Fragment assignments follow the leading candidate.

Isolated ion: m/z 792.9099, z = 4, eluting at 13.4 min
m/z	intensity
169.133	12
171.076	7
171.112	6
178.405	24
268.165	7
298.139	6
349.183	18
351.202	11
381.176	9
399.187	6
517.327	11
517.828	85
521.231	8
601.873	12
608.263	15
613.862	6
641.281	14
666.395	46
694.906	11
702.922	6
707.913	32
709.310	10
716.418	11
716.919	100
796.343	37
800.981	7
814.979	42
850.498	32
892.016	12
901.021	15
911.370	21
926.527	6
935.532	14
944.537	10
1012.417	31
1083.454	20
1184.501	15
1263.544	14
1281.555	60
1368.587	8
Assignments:
ion	m/z
y3	349.183
y5	521.231
y6	608.263
y7	709.310
y8	796.343
y9	911.370
y10	1012.417
y11	1083.454
y12	1184.501
y13	1281.555
y13²⁺	641.281
y14	1368.587
b4²⁺	517.828
b6²⁺	601.873
b7²⁺	666.395
b8²⁺	716.919
b10²⁺	814.979
b11²⁺	850.498
b12²⁺	901.021
b13²⁺	944.537
y13-H2O	1263.544
b8-H2O²⁺	707.913
b12-H2O²⁺	892.016
b13-H2O²⁺	935.532
int. VA	171.112
int. PVA	268.165
int. PAE	298.139
int. PAET	399.187
Potential peptides:
1. (tmtpro)-PAEK(tmtpro)PAETPVATSPTATDSTSGDSSR: secure, 99%
PTMs: a TMTpro tag on the N-terminus and a TMTpro tag on K4
Molecular formula: C120[13C]14H220N32[15N]4O51
Explained intensity: 85%
Bonds covered: 17 of 25
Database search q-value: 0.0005
Protein: UV excision repair protein RAD23 homolog B (RAD23B, P54727)
Residues: 148-173
Measured neutral mass: 3167.610 Da

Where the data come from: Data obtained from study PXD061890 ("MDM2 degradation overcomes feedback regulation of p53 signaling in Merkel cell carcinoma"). Sample: Homo sapiens. Protease used: trypsin. Precursors were fragmented using HCD; instrument: Orbitrap Fusion Lumos.